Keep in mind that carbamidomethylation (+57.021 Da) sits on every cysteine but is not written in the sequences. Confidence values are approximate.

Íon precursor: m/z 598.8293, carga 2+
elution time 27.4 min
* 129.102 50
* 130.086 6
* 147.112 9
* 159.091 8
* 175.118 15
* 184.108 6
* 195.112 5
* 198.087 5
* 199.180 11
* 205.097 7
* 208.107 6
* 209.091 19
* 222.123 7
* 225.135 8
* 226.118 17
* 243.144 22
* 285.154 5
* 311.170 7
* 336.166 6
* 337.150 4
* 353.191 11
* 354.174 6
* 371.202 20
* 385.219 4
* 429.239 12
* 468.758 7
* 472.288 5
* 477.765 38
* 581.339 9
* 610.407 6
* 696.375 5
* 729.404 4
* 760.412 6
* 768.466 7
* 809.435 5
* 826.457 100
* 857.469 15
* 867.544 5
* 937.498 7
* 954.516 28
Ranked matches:
- NKQPMPVNIR (90%)
Calculated mass: 1195.6496 Da
Precursor error: -4.6 ppm
Explained intensity: 56%
Cleavages seen: 4 of 9
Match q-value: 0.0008
Protein: Chromatin target of PRMT1 protein (Chtop, Q9CY57)
Location: 29-38
Species: Mus musculus
Neutral mass: 1195.644 Da
Ion assignments:
* 129.102 50 "unknown"
* 130.086 6 "unknown"
* 147.112 9 "unknown"
* 159.091 8 "unknown"
* 175.118 15 "y1"
* 184.108 6 "unknown"
* 195.112 5 "unknown"
* 198.087 5 "unknown"
* 199.180 11 "unknown"
* 205.097 7 "unknown"
* 208.107 6 "unknown"
* 209.091 19 "unknown"
* 222.123 7 "unknown"
* 225.135 8 "b2-H2O"
* 226.118 17 "b2-NH3"
* 243.144 22 "b2"
* 285.154 5 "unknown"
* 311.170 7 "int(PVN)"
* 336.166 6 "unknown"
* 337.150 4 "unknown"
* 353.191 11 "b3-H2O"
* 354.174 6 "b3-NH3"
* 371.202 20 "b3"
* 385.219 4 "y3-NH3"
* 429.239 12 "unknown"
* 468.758 7 "unknown"
* 472.288 5 "unknown"
* 477.765 38 "y8²⁺"
* 581.339 9 "y5-NH3"
* 610.407 6 "unknown"
* 696.375 5 "unknown"
* 729.404 4 "y6"
* 760.412 6 "unknown"
* 768.466 7 "unknown"
* 809.435 5 "y7-NH3"
* 826.457 100 "y7"
* 857.469 15 "unknown"
* 867.544 5 "unknown"
* 937.498 7 "unknown"
* 954.516 28 "y8"

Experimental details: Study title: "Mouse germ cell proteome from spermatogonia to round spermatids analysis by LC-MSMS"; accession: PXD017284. The sample comes from Mus musculus. Sample conditions: material: male germ cells; fraction: fraction 5. The peptides result from digestion with trypsin. Acquisition details: instrument Q Exactive HF, fragmentation HCD.